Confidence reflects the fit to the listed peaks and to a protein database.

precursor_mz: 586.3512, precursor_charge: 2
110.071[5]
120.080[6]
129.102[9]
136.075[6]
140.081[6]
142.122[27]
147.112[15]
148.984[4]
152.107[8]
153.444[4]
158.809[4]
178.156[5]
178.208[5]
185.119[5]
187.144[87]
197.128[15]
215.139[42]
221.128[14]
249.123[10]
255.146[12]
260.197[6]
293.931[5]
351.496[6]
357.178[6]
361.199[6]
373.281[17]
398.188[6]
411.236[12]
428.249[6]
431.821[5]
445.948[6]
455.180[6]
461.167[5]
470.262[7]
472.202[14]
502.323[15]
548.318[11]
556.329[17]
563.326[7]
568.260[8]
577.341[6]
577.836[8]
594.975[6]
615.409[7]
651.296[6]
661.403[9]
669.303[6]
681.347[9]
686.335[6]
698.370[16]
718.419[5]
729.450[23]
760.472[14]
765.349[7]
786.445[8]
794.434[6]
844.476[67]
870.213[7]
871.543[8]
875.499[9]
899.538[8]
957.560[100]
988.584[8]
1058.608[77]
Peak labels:
y_1-H2O 129.102
y_1 147.112
a_2 187.144
b_2-H2O 197.128
b_2 215.139
y_2 260.197
int NLE 357.178
y_3 373.281
int NLEL 470.262
int DNLE 472.202
y_4 502.323
precursor-H2O(2+) 577.341
precursor-NH3(2+) 577.836
y_5 615.409
y_6 729.450
y_7 844.476
y_8 957.560
y_9 1058.608
Top hit: ITLDNLELLK
Confidence: 0.99
PTMs: none; Formula: C53H94N12O17; Monoisotopic mass: 1170.6860 Da; Mass error: +1.6 ppm; Share of listed intensity explained: 59%; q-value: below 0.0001; Protein: dTDP-4-dehydrorhamnose reductase (Fjoh_0332, A5FN47); Organism: Flavobacterium johnsoniae; Order taken from the database: none

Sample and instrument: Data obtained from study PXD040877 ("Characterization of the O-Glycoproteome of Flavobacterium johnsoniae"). The sample was obtained from Flavobacterium johnsoniae UW101. Conditions of this sample: strain: UW101; extract: SDS-PAGE gel bands, trypsin digest. Proteins were subjected to digestion with trypsin. The peptides were measured on Orbitrap Fusion Lumos.